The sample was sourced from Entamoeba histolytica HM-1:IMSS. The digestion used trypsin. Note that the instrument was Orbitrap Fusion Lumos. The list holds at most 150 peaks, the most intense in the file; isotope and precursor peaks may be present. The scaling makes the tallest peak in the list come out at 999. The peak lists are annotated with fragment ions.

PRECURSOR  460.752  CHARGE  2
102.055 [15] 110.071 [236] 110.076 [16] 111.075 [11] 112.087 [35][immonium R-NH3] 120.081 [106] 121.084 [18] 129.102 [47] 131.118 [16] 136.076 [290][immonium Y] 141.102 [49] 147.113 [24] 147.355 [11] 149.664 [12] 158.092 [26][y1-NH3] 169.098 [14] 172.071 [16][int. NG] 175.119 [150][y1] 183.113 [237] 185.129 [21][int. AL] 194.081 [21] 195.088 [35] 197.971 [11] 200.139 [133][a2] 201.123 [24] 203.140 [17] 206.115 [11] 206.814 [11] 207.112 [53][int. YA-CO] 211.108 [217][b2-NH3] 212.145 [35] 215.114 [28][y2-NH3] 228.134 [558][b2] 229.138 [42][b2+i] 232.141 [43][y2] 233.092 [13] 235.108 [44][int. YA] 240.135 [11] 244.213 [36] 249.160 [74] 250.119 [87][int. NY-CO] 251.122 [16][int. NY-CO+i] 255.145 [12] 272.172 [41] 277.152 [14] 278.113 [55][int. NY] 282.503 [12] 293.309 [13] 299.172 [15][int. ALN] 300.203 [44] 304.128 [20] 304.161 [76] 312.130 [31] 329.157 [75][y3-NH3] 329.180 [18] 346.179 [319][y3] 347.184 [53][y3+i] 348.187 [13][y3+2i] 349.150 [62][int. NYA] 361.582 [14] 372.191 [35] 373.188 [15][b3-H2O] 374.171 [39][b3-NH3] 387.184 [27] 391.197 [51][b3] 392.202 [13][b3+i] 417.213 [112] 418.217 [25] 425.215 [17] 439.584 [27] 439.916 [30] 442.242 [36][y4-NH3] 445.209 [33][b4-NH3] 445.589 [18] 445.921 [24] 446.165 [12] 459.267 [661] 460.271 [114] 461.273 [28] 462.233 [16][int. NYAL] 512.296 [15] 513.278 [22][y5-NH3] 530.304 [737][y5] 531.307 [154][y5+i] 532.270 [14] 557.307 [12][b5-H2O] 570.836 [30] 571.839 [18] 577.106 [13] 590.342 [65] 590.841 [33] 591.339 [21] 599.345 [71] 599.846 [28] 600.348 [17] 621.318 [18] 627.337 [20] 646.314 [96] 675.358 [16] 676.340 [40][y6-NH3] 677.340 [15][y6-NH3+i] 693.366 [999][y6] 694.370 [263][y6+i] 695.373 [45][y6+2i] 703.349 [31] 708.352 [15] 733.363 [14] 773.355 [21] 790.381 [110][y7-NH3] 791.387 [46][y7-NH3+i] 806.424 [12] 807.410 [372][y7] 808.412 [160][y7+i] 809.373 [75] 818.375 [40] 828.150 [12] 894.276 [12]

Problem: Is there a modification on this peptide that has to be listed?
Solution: No, none to report.

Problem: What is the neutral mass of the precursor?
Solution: 919.489 Da, found by subtracting 1.00728 from the m/z and multiplying the difference by 2.

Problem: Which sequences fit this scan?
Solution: LNYALNGR - high

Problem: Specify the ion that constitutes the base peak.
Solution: Identity of m/z 693.366: y6 - the last 6 residues (YALNGR), charge 1+.

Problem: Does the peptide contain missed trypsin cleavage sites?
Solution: Count: 0.